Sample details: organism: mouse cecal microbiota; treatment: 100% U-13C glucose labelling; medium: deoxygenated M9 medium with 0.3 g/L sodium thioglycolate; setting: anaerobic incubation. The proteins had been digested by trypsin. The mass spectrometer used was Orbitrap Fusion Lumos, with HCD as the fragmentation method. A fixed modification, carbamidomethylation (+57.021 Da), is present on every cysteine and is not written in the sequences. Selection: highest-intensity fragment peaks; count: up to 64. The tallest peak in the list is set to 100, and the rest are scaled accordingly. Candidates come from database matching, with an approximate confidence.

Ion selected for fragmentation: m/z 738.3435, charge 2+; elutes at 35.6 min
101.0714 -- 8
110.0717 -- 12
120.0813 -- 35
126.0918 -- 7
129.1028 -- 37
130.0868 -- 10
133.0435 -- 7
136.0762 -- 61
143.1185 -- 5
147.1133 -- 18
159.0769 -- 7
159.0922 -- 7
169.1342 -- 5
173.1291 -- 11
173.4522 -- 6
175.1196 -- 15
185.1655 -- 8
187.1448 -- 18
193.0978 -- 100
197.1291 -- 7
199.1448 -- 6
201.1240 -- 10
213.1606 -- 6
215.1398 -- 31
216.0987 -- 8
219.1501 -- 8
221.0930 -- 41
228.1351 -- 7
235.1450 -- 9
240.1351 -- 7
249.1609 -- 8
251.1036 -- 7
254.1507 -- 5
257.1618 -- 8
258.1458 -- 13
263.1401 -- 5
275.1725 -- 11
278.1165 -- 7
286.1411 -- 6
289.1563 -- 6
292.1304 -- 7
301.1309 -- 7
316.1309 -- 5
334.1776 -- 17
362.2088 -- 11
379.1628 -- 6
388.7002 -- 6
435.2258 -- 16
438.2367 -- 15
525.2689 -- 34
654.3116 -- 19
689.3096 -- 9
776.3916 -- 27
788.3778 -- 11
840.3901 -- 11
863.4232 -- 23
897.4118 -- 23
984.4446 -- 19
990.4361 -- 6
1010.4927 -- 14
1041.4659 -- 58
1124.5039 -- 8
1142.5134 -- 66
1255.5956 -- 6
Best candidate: GYITGSGWESYQK
Confidence: 0.99
Molecular formula: C67H94N16O22
Bonds covered: 11 of 12
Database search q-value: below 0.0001
Measured neutral mass: 1474.672 Da
Stretches of unproven order: G1-Y2
Annotation: 101.07 -> imm(Q) | 129.10 -> y1-H2O | 130.09 -> y1-NH3 | 136.08 -> imm(Y) | 147.11 -> y1 | 159.08 -> internal-TG | 159.09 -> imm(W) | 187.14 -> internal-IT-CO | 193.10 -> a2 | 197.13 -> internal-IT-H2O | 215.14 -> internal-IT | 221.09 -> b2 | 251.10 -> internal-SY | 257.16 -> y2-H2O | 258.15 -> y2-NH3 | 275.17 -> y2 | 292.13 -> internal-YQ | 316.13 -> internal-WE | 334.18 -> b3 | 379.16 -> internal-SYQ | 435.23 -> b4 | 438.24 -> y3 | 525.27 -> y4 | 654.31 -> y5 | 840.39 -> y6 | 897.41 -> y7 | 984.44 -> y8 | 1041.47 -> y9 | 1124.50 -> y10-H2O | 1142.51 -> y10 | 1255.60 -> y11